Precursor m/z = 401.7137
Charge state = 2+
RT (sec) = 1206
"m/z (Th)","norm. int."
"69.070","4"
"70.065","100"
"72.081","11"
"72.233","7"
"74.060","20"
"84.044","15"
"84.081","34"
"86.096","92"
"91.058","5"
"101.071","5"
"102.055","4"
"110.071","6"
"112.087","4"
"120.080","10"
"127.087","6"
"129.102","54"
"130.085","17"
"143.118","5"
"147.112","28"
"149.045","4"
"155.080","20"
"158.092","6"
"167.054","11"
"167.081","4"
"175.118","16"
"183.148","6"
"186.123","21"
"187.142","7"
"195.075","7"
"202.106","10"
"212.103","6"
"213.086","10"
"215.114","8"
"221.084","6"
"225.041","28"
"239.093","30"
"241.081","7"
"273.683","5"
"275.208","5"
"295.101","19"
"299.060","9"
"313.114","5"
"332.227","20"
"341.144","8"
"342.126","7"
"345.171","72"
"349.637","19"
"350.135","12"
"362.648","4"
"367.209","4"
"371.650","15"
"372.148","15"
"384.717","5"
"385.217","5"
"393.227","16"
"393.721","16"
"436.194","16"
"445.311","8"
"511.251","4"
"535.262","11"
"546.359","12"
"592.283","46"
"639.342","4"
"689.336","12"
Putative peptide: IPGVTC(+57.02)R (confidence 99%)
Chemical formula: C33H59N11O10S | Calculated mass: 801.4167 Da | Bonds covered: 5 of 6 | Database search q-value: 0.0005 | Species: Nitrospira moscoviensis
Annotation:
mz,ion
70.065,imm. P
86.096,imm. L/I
345.171,y6^2+
592.283,y5
74.060,imm. T
436.194,y3
175.118,y1
689.336,y6
72.081,imm. V
535.262,y4
183.148,a2
158.092,y1-NH3
112.087,imm. R-NH3

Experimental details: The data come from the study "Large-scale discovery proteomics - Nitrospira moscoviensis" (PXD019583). Sample species: Nitrospira moscoviensis. Recorded for this sample: run type: fraction series; strain: M-1; genome: NZ_CP011801.1; material: cells; medium: NOB mineral salts medium with nitrite; setting: membrane bioreactor, steady state; extract: soluble protein fraction, high pH reversed-phase fractionated; fraction: high pH fraction 4. Protease for the digest: trypsin. The instrument was Q Exactive.